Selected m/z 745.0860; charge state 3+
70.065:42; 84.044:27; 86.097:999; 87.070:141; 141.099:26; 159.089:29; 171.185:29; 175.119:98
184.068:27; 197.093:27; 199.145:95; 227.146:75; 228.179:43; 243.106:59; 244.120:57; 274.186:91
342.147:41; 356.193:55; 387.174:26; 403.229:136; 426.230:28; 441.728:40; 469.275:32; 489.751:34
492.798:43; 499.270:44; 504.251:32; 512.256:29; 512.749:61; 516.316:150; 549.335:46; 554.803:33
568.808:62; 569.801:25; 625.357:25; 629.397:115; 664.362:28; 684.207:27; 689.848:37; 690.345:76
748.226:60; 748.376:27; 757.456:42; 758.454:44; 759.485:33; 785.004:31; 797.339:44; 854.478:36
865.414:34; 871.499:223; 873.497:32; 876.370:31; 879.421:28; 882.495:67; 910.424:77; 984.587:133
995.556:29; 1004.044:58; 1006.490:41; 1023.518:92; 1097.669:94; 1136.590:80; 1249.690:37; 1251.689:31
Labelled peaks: y_1 = 175.119 | y_2 = 274.186 | y_3 = 403.229 | y_4 = 516.316 | y_5 = 629.397 | y_6 = 757.456 | y_7 = 871.499 | y_8 = 984.587 | y_8(2+) = 492.798 | y_9 = 1097.669 | y_9(2+) = 549.335 | y_17(2+) = 1004.044 | b_9 = 1023.518 | b_10 = 1136.590 | b_11 = 1249.690 | y_7-NH3 = 854.478 | y_15-NH3(2+) = 882.495 | b_9-NH3 = 1006.490 | internal NQ = 243.106 | internal INQ = 356.193 | internal IINQ = 469.275 | imm P = 70.065 | imm E-H2O = 84.044 | imm L/I = 86.097
Best match: LLPENLNDNIIINQLLEVR (confidence 99%)
Modifications: none | Molecular formula: C99H169N27O31 | Monoisotopic mass: 2232.2478 Da | Bond coverage: 11 of 18 | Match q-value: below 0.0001 | Measured neutral mass: 2232.236 Da | Order not fixed by the main ion series: P3-N9

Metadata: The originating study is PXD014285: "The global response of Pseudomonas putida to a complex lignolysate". The biological source of the sample is Pseudomonas putida KT2440. The sample: strain: KT2440; material: cell pellet; time: 10 hours. Protease: trypsin. The peptides were measured on 6550 iFunnel Q-TOF LC/MS.